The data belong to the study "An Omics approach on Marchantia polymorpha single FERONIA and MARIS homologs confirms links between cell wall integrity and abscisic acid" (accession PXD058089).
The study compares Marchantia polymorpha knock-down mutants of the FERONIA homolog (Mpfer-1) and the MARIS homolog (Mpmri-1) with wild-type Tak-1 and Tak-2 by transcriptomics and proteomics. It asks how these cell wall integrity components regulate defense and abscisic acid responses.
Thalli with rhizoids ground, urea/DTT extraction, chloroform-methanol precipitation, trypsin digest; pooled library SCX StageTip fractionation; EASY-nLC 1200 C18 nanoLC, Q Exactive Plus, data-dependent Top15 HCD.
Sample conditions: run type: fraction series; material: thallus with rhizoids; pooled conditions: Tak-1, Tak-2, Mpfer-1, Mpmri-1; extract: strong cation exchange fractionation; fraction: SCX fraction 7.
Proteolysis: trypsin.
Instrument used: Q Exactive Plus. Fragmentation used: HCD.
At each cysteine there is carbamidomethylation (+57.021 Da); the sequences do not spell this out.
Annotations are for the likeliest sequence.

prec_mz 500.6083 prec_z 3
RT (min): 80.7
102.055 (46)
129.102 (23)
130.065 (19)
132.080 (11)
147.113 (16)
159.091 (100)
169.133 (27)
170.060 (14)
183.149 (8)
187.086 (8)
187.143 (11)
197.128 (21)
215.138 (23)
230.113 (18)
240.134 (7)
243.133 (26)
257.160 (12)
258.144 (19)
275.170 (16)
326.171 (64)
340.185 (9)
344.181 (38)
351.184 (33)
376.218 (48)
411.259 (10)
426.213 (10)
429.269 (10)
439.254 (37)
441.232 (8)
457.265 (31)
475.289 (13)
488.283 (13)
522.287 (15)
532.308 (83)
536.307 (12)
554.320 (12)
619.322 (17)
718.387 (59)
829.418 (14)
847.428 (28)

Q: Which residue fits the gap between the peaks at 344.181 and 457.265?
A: Gap: 113.084 | Match: leucine or isoleucine (L/I) | Residue mass: 113.084

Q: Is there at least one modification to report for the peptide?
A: No, none.

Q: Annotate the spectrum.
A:
- 147.113: y1 +K
- 275.170: y2 +Q
- 376.218: y3 +T
- 475.289: y4 +V
- 532.308: y5 +G
- 718.387: y6 +W
- 847.428: y7 +E
- 243.133: b2 +IE
- 344.181: b3 +T
- 457.265: b4 +L
- 554.320: b5 +P
- 129.102: y1-18
- 257.160: y2-18
- 258.144: y2-17
- 351.184: y6-17(2+)
- 829.418: y7-18
- 326.171: b3-18
- 439.254: b4-18
- 536.307: b5-18
- 215.138: a2
- 429.269: a4
- 169.133: internal PV-28
- 197.128: internal PV
- 230.113: internal TQ
- 411.259: internal TLPV
- 441.232: internal ETLP
- 102.055: imm. E
- 159.091: imm. W

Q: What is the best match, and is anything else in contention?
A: IETLPVEWGVTQK (99%)